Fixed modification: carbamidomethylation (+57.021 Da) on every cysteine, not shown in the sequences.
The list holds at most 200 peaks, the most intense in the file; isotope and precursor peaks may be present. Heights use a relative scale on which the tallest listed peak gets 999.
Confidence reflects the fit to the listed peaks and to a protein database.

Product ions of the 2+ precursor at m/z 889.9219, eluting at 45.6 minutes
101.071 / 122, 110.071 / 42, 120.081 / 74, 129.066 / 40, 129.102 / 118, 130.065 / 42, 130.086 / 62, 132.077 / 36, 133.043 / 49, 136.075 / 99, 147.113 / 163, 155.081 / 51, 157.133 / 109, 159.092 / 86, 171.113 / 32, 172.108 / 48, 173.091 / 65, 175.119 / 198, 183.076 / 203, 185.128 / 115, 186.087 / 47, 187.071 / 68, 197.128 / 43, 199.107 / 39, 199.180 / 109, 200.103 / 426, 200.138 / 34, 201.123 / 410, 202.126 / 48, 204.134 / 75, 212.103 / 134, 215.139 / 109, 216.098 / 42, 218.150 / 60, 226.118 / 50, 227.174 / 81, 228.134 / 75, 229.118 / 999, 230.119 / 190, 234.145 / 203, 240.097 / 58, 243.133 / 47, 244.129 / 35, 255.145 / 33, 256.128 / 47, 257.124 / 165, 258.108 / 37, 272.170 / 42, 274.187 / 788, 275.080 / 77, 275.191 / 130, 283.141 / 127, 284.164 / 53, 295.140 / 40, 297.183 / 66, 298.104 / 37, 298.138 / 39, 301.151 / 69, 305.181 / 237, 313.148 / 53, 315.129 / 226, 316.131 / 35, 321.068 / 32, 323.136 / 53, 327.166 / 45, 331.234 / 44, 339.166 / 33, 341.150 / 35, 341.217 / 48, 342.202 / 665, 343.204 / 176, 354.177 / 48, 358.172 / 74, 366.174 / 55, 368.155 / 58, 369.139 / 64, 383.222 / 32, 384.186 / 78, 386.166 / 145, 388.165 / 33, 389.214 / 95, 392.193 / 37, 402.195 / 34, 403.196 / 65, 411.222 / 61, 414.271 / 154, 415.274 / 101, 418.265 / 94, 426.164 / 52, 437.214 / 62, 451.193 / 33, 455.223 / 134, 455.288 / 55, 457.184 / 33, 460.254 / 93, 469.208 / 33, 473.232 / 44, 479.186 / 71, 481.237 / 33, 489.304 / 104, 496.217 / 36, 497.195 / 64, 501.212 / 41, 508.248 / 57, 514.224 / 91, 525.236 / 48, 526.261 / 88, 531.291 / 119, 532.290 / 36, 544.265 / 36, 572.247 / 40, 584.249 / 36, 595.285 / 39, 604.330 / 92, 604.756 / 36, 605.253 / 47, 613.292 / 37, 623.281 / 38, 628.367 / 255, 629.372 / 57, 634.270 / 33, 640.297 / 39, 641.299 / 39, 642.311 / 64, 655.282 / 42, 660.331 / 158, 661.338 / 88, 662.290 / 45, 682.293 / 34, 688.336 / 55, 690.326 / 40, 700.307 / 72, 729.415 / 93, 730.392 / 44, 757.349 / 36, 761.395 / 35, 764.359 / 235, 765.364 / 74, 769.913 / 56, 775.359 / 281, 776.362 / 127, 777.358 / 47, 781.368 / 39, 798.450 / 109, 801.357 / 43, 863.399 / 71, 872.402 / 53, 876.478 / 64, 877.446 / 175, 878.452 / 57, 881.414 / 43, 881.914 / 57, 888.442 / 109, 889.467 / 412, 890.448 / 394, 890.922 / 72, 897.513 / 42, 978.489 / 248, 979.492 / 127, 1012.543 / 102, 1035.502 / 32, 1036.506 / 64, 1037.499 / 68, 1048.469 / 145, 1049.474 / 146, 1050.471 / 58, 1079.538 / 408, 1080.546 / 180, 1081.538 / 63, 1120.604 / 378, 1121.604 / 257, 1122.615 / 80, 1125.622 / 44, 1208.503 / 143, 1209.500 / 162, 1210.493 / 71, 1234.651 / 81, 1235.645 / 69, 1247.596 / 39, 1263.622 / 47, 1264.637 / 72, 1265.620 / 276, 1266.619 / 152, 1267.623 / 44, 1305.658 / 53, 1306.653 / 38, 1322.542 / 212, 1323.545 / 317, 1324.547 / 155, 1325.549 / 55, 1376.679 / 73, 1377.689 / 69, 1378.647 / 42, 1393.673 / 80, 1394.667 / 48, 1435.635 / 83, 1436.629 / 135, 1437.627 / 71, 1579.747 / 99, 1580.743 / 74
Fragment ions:
Imm-Q	101.07
y1-18	129.10
y1-17	130.09
Imm-C(cam)	133.04
y1	147.11
Imm-W	159.09
a2	172.11
b2-17	183.08
b2	200.10
y2	234.15
b3-17	240.10
b3	257.12
y3	305.18
internal-QGE	315.13
internal-QGE iso1	316.13
a4	358.17
b4-18	368.16
b4-17	369.14
b4	386.17
y4	418.27
y9-17(2+)	481.24
y5	489.30
b5-18	496.22
b5-17	497.20
internal-GEQW	501.21
b5	514.22
y6	604.33
b6-18	682.29
y12-18(2+)	688.34
b6	700.31
y7	764.36
y7 iso1	765.36
y14-18(2+)	781.37
b7	801.36
y8	877.45
y8 iso1	878.45
parent-17(2+)	881.41
parent-17(2+) iso1	881.91
y9	978.49
y9 iso1	979.49
y10	1079.54
y10 iso1	1080.55
y11-18	1247.60
y11	1265.62
y11 iso1	1266.62
y11 iso2	1267.62
y12	1393.67
y12 iso1	1394.67
y14	1579.75
y14 iso1	1580.74
Hits:
  AQGEQWTTLCDALASK	almost certain, 99%
Mods: only the fixed ones
Theoretical neutral mass: 1777.8305 Da
Mass error: -0.7 ppm
Intensity explained: 28%

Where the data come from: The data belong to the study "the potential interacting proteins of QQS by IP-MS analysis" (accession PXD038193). Organism of origin: Arabidopsis thaliana. Conditions of this sample: material: anthers; time: flower stage 12-15; genotype: QQS overexpression (35S:QQS-Flag); extract: anti-FLAG immunoprecipitation. Proteolysis: trypsin. Instrument: LTQ, HCD.